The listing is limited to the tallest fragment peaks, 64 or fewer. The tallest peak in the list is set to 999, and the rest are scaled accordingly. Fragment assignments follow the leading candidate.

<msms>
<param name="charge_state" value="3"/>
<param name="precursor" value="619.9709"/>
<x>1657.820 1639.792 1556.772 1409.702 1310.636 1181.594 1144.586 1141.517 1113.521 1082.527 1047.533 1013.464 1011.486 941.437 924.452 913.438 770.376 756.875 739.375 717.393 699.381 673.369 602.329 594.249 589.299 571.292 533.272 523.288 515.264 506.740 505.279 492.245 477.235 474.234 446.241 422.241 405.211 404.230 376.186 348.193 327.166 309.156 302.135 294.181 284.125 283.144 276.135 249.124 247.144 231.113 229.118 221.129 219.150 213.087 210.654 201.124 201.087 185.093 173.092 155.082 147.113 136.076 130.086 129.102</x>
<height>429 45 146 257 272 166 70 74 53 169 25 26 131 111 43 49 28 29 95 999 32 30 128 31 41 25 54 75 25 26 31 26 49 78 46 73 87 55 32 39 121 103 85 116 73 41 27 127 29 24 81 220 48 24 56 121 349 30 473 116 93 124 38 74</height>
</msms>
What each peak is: -
Possible identities: unassigned
Observed mass: 1856.891 Da

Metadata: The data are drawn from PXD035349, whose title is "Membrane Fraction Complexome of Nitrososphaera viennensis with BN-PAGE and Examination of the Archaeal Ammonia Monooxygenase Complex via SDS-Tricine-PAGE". The sample material stems from Nitrososphaera viennensis EN76. Sample details: strain: EN76; material: membrane fraction; medium: freshwater medium with ammonium chloride and pyruvate; setting: continuous bioreactor culture; extract: n-dodecyl-beta-D-maltoside solubilised membrane proteins, gel bands. Protein digestion was performed with trypsin. Run on Q Exactive HF. Multiply charged fragments may be listed at their singly charged m/z, since the data were charge-deconvoluted.